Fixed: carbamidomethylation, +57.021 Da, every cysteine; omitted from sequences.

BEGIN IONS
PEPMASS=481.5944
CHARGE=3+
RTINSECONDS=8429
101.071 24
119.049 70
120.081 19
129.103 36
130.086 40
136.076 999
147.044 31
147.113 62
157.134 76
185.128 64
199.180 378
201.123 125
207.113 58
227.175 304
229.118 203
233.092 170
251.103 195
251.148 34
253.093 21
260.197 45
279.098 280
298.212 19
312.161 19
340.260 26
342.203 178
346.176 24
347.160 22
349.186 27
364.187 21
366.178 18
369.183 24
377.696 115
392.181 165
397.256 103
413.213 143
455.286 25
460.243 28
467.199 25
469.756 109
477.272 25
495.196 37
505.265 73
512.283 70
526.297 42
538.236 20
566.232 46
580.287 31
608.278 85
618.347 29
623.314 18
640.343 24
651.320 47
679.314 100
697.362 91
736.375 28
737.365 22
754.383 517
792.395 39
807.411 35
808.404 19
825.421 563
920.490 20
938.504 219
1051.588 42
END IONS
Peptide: YDILLAGGQDHLK (prob. 99%)
PTMs: none; Elemental formula: C65H103N17O20; Theoretical neutral mass: 1441.7565 Da; Intensity explained: 86%; Neutral mass: 1441.761 Da
Fragment assignments:
* 147.113 = y1
* 260.197 = y2
* 397.256 = y3
* 512.283 = y4
* 640.343 = y5
* 697.362 = y6
* 349.186 = y6++
* 754.383 = y7
* 377.696 = y7++
* 825.421 = y8
* 413.213 = y8++
* 938.504 = y9
* 469.756 = y9++
* 1051.588 = y10
* 526.297 = y10++
* 279.098 = b2
* 392.181 = b3
* 505.265 = b4
* 618.347 = b5
* 129.103 = y1-H2O
* 130.086 = y1-NH3
* 623.314 = y5-NH3
* 312.161 = y5-NH3++
* 736.375 = y7-H2O
* 369.183 = y7-NH3++
* 807.411 = y8-H2O
* 920.490 = y9-H2O
* 251.103 = a2
* 364.187 = a3
* 477.272 = a4
* 157.134 = int(LA-CO)
* 185.128 = int(LA)
* 199.180 = int(IL-CO)
* 201.123 = int(DI-CO)
* 227.175 = int(IL)
* 229.118 = int(DI)
* 251.148 = int(HL)
* 253.093 = int(DH)
* 298.212 = int(LLA)
* 340.260 = int(ILL)
* 342.203 = int(DIL)
* 366.178 = int(DHL)
* 455.286 = int(DILL)
* 101.071 = imm Q
* 136.076 = imm Y

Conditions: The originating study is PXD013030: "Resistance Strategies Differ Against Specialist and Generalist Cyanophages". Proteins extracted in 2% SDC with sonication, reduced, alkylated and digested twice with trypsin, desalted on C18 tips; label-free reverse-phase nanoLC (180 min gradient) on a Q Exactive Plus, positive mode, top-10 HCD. Conditions of this sample: organism: Synechococcus; treatment: cyanophage infection. Protein cleavage by trypsin. Fragmented using HCD.